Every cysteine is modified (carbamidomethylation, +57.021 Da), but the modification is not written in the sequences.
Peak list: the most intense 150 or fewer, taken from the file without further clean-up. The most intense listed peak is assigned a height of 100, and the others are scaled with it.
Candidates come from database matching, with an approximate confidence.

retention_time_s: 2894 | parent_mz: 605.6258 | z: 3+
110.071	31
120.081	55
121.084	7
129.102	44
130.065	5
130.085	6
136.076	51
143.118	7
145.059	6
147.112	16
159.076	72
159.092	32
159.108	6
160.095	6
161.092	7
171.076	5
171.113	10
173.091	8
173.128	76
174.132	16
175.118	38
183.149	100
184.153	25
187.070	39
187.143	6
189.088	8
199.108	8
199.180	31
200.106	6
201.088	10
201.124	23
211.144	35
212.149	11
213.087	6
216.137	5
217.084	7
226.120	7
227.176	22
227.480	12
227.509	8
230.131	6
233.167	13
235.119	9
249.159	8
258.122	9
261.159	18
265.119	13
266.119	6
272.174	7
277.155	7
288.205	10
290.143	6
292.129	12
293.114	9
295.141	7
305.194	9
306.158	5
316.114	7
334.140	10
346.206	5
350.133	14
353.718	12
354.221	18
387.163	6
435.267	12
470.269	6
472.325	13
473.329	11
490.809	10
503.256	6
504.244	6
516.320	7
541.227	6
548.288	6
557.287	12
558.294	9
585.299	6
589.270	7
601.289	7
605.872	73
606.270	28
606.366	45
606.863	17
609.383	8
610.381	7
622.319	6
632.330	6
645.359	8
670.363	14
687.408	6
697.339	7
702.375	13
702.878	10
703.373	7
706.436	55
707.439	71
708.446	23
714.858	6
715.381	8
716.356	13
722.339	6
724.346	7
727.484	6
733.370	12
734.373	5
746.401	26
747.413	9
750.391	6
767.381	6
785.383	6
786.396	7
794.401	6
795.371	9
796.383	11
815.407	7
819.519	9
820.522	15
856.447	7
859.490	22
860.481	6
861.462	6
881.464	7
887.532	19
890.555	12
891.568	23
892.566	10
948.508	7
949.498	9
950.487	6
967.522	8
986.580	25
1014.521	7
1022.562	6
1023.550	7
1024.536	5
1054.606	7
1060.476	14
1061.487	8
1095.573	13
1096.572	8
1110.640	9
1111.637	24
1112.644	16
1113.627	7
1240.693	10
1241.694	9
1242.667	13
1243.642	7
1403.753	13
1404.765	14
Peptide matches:
- DAEAWFFSKTEELNK (99%)
Explained intensity: 18% | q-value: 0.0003 | Measured neutral mass: 1813.856 Da | Order taken from the database: D1-A2, W5-F6, E11-L13
Matched peaks: 147.112 is y1 +K | 261.159 is y2 +N | 632.330 is y5 +EEL | 733.370 is y6 +T | 861.462 is y7 +K | 948.508 is y8 +S | 1095.573 is y9 +F | 548.288 is y9²⁺ | 714.858 is y11²⁺ +WF | 750.391 is y12²⁺ +A | 187.070 is b2 +DA | 316.114 is b3 +E | 129.102 is y1-H2O | 130.085 is y1-NH3 | 716.356 is y6-NH3 | 159.076 is a2 | 120.081 is Imm-F | 159.092 is Imm-W | 121.084 is Imm-F isotope | 160.095 is Imm-W isotope | 734.373 is y6 isotope | 1096.572 is y9 isotope

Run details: Taxonomy: Bos taurus. Sample details: strain: Holstein; material: rumen epithelium. For digestion, trypsin was used. Precursors were fragmented using HCD; instrument: Q Exactive HF.